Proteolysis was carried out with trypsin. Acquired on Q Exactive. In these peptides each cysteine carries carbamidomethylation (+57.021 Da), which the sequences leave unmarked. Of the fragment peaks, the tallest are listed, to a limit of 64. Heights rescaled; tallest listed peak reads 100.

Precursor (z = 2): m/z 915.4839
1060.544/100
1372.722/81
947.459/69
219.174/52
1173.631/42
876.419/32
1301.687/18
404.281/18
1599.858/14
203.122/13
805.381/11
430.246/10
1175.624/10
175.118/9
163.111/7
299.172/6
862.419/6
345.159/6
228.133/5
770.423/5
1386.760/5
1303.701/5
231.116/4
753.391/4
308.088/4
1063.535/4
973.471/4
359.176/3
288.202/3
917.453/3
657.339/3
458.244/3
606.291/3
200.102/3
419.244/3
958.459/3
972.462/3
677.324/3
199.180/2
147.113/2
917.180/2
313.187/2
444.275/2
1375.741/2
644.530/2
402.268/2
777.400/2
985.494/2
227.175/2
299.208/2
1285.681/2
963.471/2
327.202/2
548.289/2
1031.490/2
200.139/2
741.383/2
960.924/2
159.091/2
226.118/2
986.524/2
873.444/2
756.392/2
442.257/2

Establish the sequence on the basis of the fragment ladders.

The uncharged mass of the precursor at m/z 915.4839 (2+) is 1828.953 Da.

y series, reading in from the C-terminus, initial value water plus a proton (19.018):
y1 175.118: +156.100 = R
y2 288.202: +113.084 = L/I
y3 419.244: +131.042 = M
y4 548.289: +129.045 = E
y5 677.324: +129.035 = E
y6 805.381: +128.057 = Q
y7 876.419: +71.038 = A
y8 947.459: +71.040 = A
y9 1060.544: +113.085 = L/I
y10 1173.631: +113.087 = L/I
y11 1301.687: +128.056 = Q
y12 1372.722: +71.035 = A
y(n) 1599.858: +227.136 = possibly A + R, or L/I + N, or Q + V
How far from the last y ion to MH+? 230.10 = possibly E + T, or M + V

b series from the N-terminal end, starting value H+ (1.007):
b2 231.116: +230.109 = possibly E + T, or M + V
b(n) 345.159: +114.043 = possibly N, or G + G
b(n) 458.244: +113.085 = L/I
b(n) 657.339: +199.095 = possibly A + Q
b(n) 770.423: +113.084 = L/I

Sequence with mass gaps: (230.109 Da)(114.043 Da)LAQLLAAQEEMLR. L is written for L/I.

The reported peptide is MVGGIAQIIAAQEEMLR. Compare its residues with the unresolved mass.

Gap 230.109 -> MV (230.109)
Gap 114.043 -> GG (114.043)
Its calculated mass is 1828.954 Da, and the precursor gives 1828.953.

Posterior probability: 99%
Peak assignments:
ion	m/z
y9	1060.544
y12	1372.722
y8	947.459
y10	1173.631
y7	876.419
y11	1301.687
y15	1599.858
a2	203.122
y6	805.381
a5	430.246
y1	175.118
int. GGIA	299.172
b4	345.159
int. GGI	228.133
b8	770.423
b2	231.116
b8-17	753.391
y2	288.202
b7	657.339
b5	458.244
int. AQ	200.102
y3	419.244
y5	677.324
int. II-28	199.180
int. IAQ	313.187
int. II	227.175
int. VGGI	327.202
y4	548.289